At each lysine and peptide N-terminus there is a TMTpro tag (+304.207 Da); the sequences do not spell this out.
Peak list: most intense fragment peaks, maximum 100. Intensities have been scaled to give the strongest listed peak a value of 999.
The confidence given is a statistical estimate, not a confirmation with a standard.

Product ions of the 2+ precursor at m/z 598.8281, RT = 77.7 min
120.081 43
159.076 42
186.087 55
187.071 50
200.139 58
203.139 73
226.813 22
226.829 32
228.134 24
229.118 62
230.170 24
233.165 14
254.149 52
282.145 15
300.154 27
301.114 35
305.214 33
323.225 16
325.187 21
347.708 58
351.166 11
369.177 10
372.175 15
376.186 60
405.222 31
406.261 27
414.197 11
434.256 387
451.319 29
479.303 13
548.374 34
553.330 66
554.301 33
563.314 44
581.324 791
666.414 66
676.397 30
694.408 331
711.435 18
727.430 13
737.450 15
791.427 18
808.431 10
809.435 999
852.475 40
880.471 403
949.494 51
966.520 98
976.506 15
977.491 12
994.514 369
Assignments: y2 +LA 203.139, b1 +E 434.256, b2 +F 581.324, b3 +L 694.408, b4 +D 809.435, b5 +A 880.471, b6 +N 994.514, y3-NH3 300.154, b2-H2O 563.314, b3-H2O 676.397, b4-H2O 791.427, b6-H2O 976.506, b6-NH3 977.491, a1 406.261, a2 553.330, a3 666.414, a5 852.475, a6 966.520, int DA-CO 159.076, int AN 186.087, int DA 187.071, int NL-CO 200.139, int NL 228.134, int LD 229.118, int DAN 301.114, int FLD 376.186, int LDAN 414.197, imm. F 120.081, intact tag 305.214
Possible sequences:
- EFLDANLA 99%
Mods: only the fixed ones | Theoretical neutral mass: 1195.6409 Da | Precursor error: +0.6 ppm | Matched intensity: 89% | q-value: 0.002 | Order not shown by the fragments: L7-A8

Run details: The proteins were cleaved with trypsin. Spectra were acquired on Orbitrap Fusion Lumos.